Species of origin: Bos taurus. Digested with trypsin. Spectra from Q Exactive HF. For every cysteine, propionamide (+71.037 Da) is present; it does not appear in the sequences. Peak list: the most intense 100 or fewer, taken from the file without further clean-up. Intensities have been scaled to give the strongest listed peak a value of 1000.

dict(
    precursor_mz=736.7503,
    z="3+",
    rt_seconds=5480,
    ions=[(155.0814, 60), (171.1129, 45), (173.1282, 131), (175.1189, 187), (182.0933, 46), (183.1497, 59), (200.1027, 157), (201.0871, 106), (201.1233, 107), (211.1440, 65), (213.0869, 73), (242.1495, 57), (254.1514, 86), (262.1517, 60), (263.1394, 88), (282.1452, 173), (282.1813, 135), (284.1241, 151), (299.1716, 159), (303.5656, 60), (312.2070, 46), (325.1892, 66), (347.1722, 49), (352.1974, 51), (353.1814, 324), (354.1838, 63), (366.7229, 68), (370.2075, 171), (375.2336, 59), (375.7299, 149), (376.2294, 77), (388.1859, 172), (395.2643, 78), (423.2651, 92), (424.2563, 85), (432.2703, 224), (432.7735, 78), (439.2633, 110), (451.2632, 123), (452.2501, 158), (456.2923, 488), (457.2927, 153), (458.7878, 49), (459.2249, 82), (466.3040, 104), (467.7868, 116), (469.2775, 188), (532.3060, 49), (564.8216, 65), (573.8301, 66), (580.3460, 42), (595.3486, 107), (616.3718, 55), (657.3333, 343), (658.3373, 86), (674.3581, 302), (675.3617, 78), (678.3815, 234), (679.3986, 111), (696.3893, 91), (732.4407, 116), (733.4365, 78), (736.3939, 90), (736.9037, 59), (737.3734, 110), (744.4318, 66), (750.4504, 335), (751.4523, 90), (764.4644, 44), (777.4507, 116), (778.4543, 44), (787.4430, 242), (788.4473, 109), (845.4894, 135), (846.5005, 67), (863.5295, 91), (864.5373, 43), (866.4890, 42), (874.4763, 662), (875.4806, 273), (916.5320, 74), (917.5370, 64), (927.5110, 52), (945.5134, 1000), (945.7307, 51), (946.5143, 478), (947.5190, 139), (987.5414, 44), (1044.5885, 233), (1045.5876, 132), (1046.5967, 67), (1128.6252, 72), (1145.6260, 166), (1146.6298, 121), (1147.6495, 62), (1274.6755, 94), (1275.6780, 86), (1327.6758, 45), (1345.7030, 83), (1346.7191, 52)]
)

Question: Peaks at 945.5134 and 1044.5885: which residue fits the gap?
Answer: The gap equals 99.0751 and corresponds to valine (V), which has a residue mass of 99.0684.

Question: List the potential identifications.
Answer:
1. QAVAVPLALAETVASLW[Dioxidation]PALR - good, 90%

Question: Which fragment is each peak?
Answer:
171.1129  internal AV
173.1282  internal TV-28
175.1189  y1
182.0933  b2-18
183.1497  internal PL-28
200.1027  b2
201.0871  internal AE
201.1233  internal TV
211.1440  internal PL
242.1495  internal AVA
282.1452  b3-17
282.1813  internal PLA
299.1716  b3
352.1974  b4-18
353.1814  b4-17
354.1838  b4-17 13C
370.2075  b4
395.2643  internal PLAL
439.2633  y4-17
451.2632  b5-18
452.2501  b5-17
456.2923  y4
457.2927  y4 13C
466.3040  internal PLALA
469.2775  b5
657.3333  y5-17
658.3373  y5-17 13C
674.3581  y5
675.3617  y5 13C
732.4407  b8-18
750.4504  b8
751.4523  b8 13C
787.4430  y6
788.4473  y6 13C
863.5295  b9
864.5373  b9 13C
874.4763  y7
875.4806  y7 13C
927.5110  y8-18
945.5134  y8
946.5143  y8 13C
947.5190  y8 13C2
1044.5885  y9
1045.5876  y9 13C
1046.5967  y9 13C2
1145.6260  y10
1146.6298  y10 13C
1147.6495  b12-17
1274.6755  y11
1275.6780  y11 13C
1327.6758  y12-18
1345.7030  y12

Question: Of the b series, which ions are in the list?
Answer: b2, b3, b4, b5, b8 and b9.

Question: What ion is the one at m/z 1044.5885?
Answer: m/z 1044.5885: y9, the last 9 residues (VASLWPALR), charge 1+.

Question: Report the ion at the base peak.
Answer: The peak at m/z 945.5134 is the ion y8, which here means the last 8 residues (ASLWPALR), charge 1+.